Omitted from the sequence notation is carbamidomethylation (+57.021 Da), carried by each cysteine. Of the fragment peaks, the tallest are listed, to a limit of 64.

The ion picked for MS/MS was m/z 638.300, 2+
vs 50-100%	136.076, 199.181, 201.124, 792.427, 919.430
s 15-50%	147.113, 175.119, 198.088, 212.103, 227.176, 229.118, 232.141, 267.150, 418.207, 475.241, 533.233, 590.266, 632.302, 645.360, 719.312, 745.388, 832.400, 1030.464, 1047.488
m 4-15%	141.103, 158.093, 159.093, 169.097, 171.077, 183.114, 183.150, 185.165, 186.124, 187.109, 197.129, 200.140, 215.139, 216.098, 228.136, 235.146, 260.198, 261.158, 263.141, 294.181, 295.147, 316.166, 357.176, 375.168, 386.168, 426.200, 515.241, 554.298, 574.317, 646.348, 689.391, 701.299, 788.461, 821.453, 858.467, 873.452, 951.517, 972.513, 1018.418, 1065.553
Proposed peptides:
1. DIQSIEDNWR	near certain
Modifications: none; Bonds covered: 7 of 9; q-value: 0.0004; Residues the ladder does not order: D1-I2, N8-W9
Annotated peaks: y1-NH3 = 158.093, immonium W = 159.093, y1 = 175.119, a2 = 201.124, b2 = 229.118, b3 = 357.176, b4-H2O = 426.200, y3 = 475.241, y8-H2O++ = 515.241, y4 = 590.266, y5-H2O = 701.299, y5 = 719.312, y6 = 832.400, y7 = 919.430, y8-NH3 = 1030.464, y8 = 1047.488

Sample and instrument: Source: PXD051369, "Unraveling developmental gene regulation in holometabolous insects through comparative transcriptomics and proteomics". Species sampled: Bombyx mori. Conditions of this sample: material: whole animal; time: egg, freshly laid (white); stage: egg. The digestion used trypsin. Instrument: Orbitrap Exploris 480 (fragmentation by HCD).